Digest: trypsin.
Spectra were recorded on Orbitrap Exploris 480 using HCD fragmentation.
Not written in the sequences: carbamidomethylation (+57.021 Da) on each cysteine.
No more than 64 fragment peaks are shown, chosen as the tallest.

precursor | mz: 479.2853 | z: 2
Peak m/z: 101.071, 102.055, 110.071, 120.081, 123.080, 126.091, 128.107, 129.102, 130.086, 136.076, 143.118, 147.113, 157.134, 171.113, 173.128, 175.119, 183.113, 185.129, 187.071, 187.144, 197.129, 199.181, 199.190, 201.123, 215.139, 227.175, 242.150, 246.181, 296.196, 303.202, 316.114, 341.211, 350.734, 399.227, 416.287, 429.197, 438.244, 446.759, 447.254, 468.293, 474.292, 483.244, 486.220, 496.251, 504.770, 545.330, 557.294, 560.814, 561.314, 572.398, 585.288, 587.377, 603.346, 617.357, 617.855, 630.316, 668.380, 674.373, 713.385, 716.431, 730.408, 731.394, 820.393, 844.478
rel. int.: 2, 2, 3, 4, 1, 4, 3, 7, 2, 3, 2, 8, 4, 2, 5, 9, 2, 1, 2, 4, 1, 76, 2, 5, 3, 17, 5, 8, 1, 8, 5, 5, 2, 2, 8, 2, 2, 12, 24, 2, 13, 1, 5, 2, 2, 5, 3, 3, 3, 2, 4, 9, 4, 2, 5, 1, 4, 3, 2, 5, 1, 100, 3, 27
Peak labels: 147.113 [y1 +K] | 246.181 [y2 +V] | 303.202 [y3 +G] | 416.287 [y4 +L] | 545.330 [y5 +Q(deam)] | 674.373 [y6 +E] | 731.394 [y7 +G] | 844.478 [y8 +I] | 227.175 [b2 +II] | 129.102 [y1-H2O] | 130.086 [y1-NH3] | 713.385 [y7-H2O] | 199.181 [a2] | 143.118 [IG-CO internal] | 171.113 [IG internal] | 187.071 [GE internal] | 316.114 [GEQ(deam) internal] | 399.227 [Q(deam)LGV internal] | 429.197 [IGEQ(deam) internal] | 102.055 [immonium E]
Peptide: IIGEQ(deam)LGVK
Match confidence: 0.99
Not ruled out: none found
Mods: deamidation on Q5
Calculated monoisotopic mass: 956.5542 Da
Cleavages seen: 8 of 8
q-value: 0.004
Observed mass: 956.556 Da